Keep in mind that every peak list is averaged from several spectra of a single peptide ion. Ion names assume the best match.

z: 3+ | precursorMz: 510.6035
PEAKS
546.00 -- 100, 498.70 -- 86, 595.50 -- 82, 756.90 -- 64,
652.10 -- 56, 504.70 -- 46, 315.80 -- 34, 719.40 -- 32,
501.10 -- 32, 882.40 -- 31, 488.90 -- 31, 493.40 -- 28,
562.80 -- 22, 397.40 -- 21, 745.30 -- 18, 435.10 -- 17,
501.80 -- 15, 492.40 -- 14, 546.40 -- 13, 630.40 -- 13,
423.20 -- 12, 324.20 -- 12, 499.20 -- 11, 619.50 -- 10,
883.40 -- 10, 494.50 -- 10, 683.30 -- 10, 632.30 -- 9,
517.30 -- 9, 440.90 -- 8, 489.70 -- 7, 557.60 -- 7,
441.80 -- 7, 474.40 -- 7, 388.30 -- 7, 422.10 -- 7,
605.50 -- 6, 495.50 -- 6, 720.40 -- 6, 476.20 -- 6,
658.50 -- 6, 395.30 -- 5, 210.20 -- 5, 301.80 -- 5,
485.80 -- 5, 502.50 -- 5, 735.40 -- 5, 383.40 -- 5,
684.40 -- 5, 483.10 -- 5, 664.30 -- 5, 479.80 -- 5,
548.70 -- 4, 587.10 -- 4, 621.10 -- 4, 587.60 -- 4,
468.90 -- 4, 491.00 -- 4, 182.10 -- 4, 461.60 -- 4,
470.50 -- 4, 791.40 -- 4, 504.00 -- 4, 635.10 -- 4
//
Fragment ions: [(210.20, "b2-H2O"), (315.80, "b6-H2O^2"), (324.20, "b3-NH3"), (388.30, "y3"), (397.40, "b7-H2O^2 or y10^3"), (423.20, "b4-NH3"), (435.10, "y11^3"), (493.40, "b5-H2O"), (494.50, "b5-H2O M+1"), (504.70, "parent-H2O^3"), (517.30, "y4"), (546.00, "y9^2"), (562.80, "b10-H2O^2"), (595.50, "y10^2"), (619.50, "b11-H2O^2"), (630.40, "b6-H2O"), (632.30, "y5"), (652.10, "y11^2"), (683.30, "b12-H2O^2"), (719.40, "y6"), (720.40, "y6 M+1"), (882.40, "y7"), (883.40, "y7 M+1")]
Proposed peptide: QVIVAHYSDEIQK
Confidence in the match: 99%
Bonds covered: 8 of 12 | Residues whose order the peaks leave open: Q1-V2, A5-H6, I11-K13

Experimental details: The material is from Schizosaccharomyces pombe. Fragmentation method: CID. Fragments were measured at unit resolution, so match them within 0.5 m/z.